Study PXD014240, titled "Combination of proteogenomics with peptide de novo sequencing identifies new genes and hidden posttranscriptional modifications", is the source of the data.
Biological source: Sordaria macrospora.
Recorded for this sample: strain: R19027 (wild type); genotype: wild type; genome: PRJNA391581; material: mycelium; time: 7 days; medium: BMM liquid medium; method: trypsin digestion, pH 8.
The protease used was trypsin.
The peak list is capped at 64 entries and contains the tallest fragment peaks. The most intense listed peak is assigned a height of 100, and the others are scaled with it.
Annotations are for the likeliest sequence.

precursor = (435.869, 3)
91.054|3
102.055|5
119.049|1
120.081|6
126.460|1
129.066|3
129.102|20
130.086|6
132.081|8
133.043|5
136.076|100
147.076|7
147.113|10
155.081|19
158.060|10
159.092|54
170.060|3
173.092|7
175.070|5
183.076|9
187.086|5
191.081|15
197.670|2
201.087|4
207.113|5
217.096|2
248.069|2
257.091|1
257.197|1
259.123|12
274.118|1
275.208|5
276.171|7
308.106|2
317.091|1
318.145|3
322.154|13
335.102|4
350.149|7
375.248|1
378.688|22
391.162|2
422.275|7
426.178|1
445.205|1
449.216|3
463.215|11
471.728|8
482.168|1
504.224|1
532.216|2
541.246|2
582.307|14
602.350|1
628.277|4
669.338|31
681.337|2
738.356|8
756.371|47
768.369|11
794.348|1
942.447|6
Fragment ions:
147.113,y1
275.208,y2
422.275,y3
582.307,y4
669.338,y5
756.371,y6
378.688,y6 2+
942.447,y7
471.728,y7 2+
201.087,b2
129.102,y1-H2O
130.086,y1-NH3
257.197,y2-H2O
738.356,y6-H2O
463.215,y7-NH3 2+
183.076,b2-H2O
532.216,b4-H2O
102.055,a1
173.092,a2
147.076,internal-SS-CO
175.070,internal-SS
248.069,internal-SC[Carbamidomethyl]
274.118,internal-WS
276.171,internal-FK
308.106,internal-C[Carbamidomethyl]F
317.091,internal-SSC[Carbamidomethyl]-H2O
322.154,internal-YW-CO
335.102,internal-SSC[Carbamidomethyl]
350.149,internal-YW
482.168,internal-SSC[Carbamidomethyl]F
120.081,imm(F)
133.043,imm(C(cam))
136.076,imm(Y)
159.092,imm(W)
Matches:
* EAYWSSC[Carbamidomethyl]FKK (prob. 99%)
Theoretical neutral mass: 1304.5860 Da; Explained intensity: 78%; Bonds covered: 8 of 9; Source protein: Amine oxidase (SMACR_05665, A0A8S8ZLH3); Protein positions: 334-343; Protein's organism: Sordaria macrospora